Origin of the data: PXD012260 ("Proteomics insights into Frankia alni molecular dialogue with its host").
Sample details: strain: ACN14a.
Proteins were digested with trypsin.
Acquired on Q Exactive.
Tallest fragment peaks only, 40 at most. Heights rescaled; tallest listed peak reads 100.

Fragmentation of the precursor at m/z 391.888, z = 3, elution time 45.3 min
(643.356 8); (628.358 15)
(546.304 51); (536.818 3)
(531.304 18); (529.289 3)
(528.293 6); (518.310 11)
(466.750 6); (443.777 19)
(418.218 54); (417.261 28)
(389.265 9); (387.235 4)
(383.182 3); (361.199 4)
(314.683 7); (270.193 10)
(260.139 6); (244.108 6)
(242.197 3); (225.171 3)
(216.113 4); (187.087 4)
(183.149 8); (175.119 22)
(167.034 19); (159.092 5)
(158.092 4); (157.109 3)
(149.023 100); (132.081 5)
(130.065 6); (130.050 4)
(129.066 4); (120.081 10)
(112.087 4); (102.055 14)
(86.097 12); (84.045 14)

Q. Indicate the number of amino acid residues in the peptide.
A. Length: 9 residues.

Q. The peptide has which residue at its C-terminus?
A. R, arginine.

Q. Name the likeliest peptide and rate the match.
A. RLFEPLGWR (confidence 99%)

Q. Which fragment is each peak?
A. Imm-E-H2O at 84.05 | Imm-L/I at 86.10 | Imm-E at 102.06 | Imm-R-NH3 at 112.09 | Imm-F at 120.08 | y1-H2O at 157.11 | y1-NH3 at 158.09 | Imm-W at 159.09 | y1 at 175.12 | int(GW-CO) at 216.11 | a2 at 242.20 | int(GW) at 244.11 | b2 at 270.19 | y5++ at 314.68 | y2 at 361.20 | a3 at 389.27 | b3 at 417.26 | y3 at 418.22 | a4 at 518.31 | b4-H2O at 528.29 | y4 at 531.30 | b4 at 546.30 | y5 at 628.36 | b5 at 643.36

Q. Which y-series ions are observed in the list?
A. y1, y2, y3, y4 and y5.

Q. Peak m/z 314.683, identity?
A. m/z 314.683 is identified as y5++, representing the last 5 residues (PLGWR), charge 2+.

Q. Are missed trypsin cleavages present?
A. 1 (after R1).

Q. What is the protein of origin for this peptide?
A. Small RNA 2'-O-methyltransferase (FRAAL0279, Q0RTY9), residues 145 to 153.